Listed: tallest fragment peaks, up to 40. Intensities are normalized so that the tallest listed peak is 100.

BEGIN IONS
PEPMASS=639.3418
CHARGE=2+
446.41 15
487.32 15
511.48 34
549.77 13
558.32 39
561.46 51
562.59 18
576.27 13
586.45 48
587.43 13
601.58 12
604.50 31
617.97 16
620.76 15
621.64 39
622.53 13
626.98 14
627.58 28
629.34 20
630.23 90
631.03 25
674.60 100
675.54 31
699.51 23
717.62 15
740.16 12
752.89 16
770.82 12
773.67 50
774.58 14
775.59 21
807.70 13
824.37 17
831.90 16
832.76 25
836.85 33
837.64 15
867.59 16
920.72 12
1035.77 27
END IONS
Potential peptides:
- ELDFVLDTVAR (99%)
Modifications: none; Theoretical neutral mass: 1276.6663 Da; Mass error: +2.1 ppm; Matched intensity: 54%; Bonds covered: 6 of 10; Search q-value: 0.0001; Observed mass: 1276.669 Da; Stretches of unproven order: E1-L2, T8-R11
Fragment matches: 446.41 = y(4), 561.46 = y(5), 674.60 = y(6), 773.67 = y(7), 920.72 = y(8), 1035.77 = y(9), 604.50 = b(5), 717.62 = b(6), 487.32 = b(4)-H2O, 586.45 = b(5)-H2O, 699.51 = b(6)-H2O, 630.23 = prec-H2O²⁺, 562.59 = y(5) isotope, 587.43 = b(5)-H2O isotope, 675.54 = y(6) isotope, 774.58 = y(7) isotope

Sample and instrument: Species of origin: Selaginella moellendorffii. Sample details: run type: fraction series; material: green tissue; extract: native protein extract, size exclusion chromatography; fraction: SEC fraction 20. Protease for the digest: trypsin. Data acquired on Orbitrap Fusion Lumos. Fragment tolerance: 0.5 m/z.